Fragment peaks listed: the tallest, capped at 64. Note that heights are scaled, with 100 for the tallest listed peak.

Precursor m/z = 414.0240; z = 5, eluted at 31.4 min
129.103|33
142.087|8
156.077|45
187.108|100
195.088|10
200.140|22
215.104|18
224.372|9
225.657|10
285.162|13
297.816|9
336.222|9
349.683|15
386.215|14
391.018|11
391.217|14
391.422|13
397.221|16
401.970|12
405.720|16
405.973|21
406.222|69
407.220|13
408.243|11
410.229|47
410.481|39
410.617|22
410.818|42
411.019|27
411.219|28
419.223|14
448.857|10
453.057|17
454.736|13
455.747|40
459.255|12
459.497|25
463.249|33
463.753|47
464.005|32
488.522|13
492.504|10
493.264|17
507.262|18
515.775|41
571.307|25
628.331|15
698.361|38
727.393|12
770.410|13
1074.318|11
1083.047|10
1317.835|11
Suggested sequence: DVVDRRGSQKNIERIGSH, 90%
Modifications: none
Elemental formula: C84H144N32O29
Calculated monoisotopic mass: 2065.0777 Da
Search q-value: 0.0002
Source protein: Titin isoform X1 (LOC113495447, A0A7E5VNR1)
Position in protein: 3875-3892
Observed mass: 2065.084 Da
Order not shown by the fragments: V3-Q9, R14-S17
Peaks accounted for:
156.077 y1
187.108 a2
215.104 b2
285.162 y5++
349.683 y6++
391.018 y17^5
391.217 y17^5 iso1
391.422 y17^5 iso2
397.221 y7-H2O++
406.222 y7++
410.617 precursor-NH3^5
410.818 precursor-NH3^5 iso1
411.019 precursor-NH3^5 iso2
411.219 precursor-NH3^5 iso3
419.223 b11+++
454.736 y8-NH3++
463.249 y8++
507.262 b9++
571.307 b10++
628.331 b11++
698.361 y6

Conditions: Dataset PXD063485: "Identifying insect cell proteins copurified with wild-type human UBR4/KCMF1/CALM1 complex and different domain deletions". Organism: Trichoplusia ni. Conditions of this sample: strain: High Five cells; material: purified recombinant human UBR4/KCMF1/CALM1 complex with copurified insect proteins; extract: HisTrap affinity and size-exclusion purification. Digestion was done with Asp-N. Data were collected with HCD fragmentation on Orbitrap Exploris 480.